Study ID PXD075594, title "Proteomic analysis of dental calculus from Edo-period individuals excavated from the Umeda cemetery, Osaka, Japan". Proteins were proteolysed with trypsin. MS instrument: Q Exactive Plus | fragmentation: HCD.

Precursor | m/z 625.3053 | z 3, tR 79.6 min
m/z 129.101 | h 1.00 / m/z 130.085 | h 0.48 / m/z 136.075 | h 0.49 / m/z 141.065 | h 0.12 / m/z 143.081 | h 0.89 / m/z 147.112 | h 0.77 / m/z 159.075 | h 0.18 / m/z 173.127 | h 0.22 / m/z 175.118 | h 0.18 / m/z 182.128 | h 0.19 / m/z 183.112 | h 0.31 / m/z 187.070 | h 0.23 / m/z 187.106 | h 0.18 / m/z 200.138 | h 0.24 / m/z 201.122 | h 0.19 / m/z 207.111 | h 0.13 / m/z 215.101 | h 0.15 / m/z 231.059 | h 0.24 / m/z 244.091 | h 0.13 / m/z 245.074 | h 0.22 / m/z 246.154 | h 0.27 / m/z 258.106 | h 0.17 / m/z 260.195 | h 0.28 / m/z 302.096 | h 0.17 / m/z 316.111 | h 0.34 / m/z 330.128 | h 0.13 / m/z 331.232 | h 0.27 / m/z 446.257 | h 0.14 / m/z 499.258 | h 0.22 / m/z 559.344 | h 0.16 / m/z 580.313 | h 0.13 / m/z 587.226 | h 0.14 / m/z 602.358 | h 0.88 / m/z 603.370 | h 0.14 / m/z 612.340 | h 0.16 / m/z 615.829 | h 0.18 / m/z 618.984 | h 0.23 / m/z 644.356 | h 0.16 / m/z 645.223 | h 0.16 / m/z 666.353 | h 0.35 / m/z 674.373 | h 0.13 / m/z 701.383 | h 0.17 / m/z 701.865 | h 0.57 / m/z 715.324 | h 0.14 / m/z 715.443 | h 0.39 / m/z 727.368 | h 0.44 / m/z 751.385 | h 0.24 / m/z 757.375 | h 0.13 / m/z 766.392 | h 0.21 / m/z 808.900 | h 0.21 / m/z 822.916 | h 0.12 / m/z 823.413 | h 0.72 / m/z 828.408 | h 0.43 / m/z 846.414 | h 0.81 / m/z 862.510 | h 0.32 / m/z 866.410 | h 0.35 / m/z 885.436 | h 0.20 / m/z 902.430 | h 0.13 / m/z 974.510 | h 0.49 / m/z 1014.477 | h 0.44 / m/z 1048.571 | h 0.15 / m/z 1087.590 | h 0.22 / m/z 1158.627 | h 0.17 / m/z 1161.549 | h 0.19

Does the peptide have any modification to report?
Modifications to report: none.

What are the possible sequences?
AADDVDEALKGDDIDAIK
Probability correct: 99%

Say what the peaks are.
y1 = 147.112; y2 = 260.195; y3 = 331.232; y4 = 446.257; y5 = 559.344; y6 = 674.373; y8 = 846.414; y9 = 974.510; y10 = 1087.590; y11 = 1158.627; y14²⁺ = 751.385; y15²⁺ = 808.900; y16²⁺ = 866.410; b2 = 143.081; b3 = 258.106; b6 = 587.226; y1-H2O = 129.101; y1-NH3 = 130.085; y8-H2O = 828.408; internal ADD = 302.096; internal DEA = 316.111; internal DDV = 330.128